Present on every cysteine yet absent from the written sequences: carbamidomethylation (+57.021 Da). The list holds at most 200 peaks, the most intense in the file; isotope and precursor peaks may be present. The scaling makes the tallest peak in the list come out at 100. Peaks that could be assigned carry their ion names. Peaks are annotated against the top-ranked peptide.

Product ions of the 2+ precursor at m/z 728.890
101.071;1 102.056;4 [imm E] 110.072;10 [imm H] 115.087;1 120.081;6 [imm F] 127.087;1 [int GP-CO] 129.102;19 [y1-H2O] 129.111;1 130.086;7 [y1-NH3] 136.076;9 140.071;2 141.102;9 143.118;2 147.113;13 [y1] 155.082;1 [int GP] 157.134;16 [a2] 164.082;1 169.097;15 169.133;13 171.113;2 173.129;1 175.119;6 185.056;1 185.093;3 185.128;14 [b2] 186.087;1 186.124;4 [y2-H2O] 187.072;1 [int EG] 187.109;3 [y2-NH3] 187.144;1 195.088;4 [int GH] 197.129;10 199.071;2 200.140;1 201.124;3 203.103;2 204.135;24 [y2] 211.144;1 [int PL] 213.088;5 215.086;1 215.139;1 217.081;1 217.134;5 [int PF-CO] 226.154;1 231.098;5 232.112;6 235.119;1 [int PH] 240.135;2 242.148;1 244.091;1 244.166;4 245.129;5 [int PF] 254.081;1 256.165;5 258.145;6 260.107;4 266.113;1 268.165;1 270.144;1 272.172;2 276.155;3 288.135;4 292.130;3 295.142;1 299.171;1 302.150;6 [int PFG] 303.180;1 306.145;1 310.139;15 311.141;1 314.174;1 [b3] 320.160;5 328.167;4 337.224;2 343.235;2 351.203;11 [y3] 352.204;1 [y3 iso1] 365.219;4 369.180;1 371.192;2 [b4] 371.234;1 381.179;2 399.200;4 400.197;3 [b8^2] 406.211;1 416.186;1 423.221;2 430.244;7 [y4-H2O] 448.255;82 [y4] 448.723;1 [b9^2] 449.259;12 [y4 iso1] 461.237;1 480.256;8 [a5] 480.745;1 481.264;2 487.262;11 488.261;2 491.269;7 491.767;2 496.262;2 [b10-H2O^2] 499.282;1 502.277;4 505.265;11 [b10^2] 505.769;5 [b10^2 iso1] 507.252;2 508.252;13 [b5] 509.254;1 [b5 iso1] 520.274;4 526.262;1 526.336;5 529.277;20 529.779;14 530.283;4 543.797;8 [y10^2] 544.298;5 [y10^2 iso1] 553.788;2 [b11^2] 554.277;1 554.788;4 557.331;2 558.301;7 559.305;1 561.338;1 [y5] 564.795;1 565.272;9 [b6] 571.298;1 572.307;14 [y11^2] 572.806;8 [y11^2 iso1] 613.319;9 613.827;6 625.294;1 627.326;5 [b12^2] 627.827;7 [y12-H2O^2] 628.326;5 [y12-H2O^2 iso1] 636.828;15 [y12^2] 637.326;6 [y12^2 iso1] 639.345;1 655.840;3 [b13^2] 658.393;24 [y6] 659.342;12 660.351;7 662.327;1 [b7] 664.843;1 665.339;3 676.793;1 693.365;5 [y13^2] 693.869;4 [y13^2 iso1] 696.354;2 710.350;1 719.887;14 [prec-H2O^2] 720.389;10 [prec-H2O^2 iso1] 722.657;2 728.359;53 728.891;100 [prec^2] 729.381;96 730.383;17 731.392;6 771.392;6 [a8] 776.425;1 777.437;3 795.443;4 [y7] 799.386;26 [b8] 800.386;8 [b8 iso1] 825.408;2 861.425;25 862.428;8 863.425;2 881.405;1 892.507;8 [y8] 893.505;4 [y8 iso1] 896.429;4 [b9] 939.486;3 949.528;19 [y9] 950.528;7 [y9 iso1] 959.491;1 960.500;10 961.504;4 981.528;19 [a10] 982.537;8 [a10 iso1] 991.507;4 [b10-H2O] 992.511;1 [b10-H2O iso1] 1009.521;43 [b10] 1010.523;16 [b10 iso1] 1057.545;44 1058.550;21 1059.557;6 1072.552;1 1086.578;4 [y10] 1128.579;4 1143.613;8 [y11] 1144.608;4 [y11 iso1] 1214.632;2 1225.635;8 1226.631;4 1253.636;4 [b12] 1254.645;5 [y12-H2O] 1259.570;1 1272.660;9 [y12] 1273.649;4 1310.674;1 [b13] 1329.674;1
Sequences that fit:
#1 ALEGHGPHPLPFGK	0.99
Mods: none
Calculated monoisotopic mass: 1455.7623 Da
Explained intensity: 53%
Bonds covered: 13 of 13
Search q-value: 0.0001
Observed mass: 1455.765 Da
Residues whose order the peaks leave open: none

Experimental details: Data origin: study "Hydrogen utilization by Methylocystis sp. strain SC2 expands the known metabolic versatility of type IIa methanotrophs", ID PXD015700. The biological material was derived from Methylocystis hydrogenophila. Sample details: strain: SC2; material: cells. The proteins were cleaved with trypsin. Tandem mass spectra were obtained on Q Exactive.